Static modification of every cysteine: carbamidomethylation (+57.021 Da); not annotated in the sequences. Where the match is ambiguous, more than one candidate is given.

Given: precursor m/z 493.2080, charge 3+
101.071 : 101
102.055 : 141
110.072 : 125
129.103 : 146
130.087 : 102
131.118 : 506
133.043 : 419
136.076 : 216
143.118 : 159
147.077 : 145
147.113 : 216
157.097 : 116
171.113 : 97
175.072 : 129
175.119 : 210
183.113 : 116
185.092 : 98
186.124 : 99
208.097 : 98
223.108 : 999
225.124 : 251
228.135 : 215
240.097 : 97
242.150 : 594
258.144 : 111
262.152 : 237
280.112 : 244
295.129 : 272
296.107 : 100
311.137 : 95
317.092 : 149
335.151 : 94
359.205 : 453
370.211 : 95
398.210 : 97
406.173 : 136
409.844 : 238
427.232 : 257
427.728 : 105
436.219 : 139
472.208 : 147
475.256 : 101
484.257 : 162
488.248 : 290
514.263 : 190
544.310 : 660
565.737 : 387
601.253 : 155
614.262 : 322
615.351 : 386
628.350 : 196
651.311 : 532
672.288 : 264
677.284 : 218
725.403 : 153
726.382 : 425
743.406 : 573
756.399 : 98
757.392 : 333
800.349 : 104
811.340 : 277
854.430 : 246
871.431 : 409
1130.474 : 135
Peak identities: immonium Q = 101.071 | immonium E = 102.055 | immonium H = 110.072 | immonium C(cam) = 133.043 | immonium Y = 136.076 | y1 = 175.119 | a2 = 223.108 | y2 = 335.151 | y11^3+ = 409.844 | y3 = 472.208 | y10^2+ = 565.737 | y4 = 601.253 | y11^2+ = 614.262 | y5 = 672.288 | y6 = 800.349 | y10 = 1130.474
First choice: SYPSGDAQAEHCR
Estimated confidence: 0.99
Competing matches: nothing close
Calculated mass: 1476.6052 Da; Precursor error: -2.0 ppm; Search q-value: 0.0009; Species: Gallus gallus; Neutral mass: 1476.602 Da; Cleavage: one end was not made by the enzyme; Residues the ladder does not order: S1-Y2, S4-A7

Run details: The sample: organism: Gallus gallus; fraction: high-pH fraction 7. Protease for the digest: trypsin. Tandem mass spectra were obtained on Q Exactive by means of HCD fragmentation.